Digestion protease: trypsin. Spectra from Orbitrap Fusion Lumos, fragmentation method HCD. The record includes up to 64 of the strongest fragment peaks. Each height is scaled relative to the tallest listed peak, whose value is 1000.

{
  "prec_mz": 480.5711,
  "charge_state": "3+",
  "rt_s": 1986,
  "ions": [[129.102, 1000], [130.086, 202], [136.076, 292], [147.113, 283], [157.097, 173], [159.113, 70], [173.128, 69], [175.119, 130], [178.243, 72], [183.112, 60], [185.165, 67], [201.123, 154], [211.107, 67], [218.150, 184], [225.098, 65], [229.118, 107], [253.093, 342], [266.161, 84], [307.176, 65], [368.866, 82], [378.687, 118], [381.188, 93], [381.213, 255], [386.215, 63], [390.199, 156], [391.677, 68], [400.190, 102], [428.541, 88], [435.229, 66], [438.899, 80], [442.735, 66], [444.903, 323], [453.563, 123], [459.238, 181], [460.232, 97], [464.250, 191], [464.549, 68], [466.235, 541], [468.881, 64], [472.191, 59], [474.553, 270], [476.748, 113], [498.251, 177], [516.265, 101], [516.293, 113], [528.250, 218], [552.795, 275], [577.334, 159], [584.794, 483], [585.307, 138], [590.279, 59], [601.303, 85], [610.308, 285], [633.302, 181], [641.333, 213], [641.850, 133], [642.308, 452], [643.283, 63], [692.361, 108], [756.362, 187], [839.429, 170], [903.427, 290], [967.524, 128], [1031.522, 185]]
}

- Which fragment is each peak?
  y1 +K (147.113) | y2 +A (218.150) | y3 +Y (381.213) | y4 +M(+15.99) (528.250) | y5 +L (641.333) | y6 +D (756.362) | y6++ (378.687) | y7 +F (903.427) | y8 +K (1031.522) | y8++ (516.265) | y9++ +H (584.794) | y9+++ (390.199) | y10++ +D (642.308) | y10+++ (428.541) | b1 +(+43.01)-L (157.097) | b6++ (400.190) | y1-NH3 (130.086) | y2-NH3 (201.123) | y4-CH4SO (464.250) | y5-CH4SO (577.334) | y6-CH4SO (692.361) | y7-CH4SO (839.429) | y8-CH4SO (967.524) | y9-CH4SO++ (552.795) | y10-CH4SO++ (610.308) | y10-H2O++ (633.302) | b6-NH3++ (391.677) | a1 (129.102) | a3 (381.188) | parent-CH4SO+++ (459.238) | int(DH-CO) (225.098) | int(DL) (229.118) | int(DH) (253.093) | int(HK) (266.161) | Imm-Y (136.076)

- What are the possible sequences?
  (+43.01)-LDHKFDLM(+15.99)YAK
Match confidence: 0.85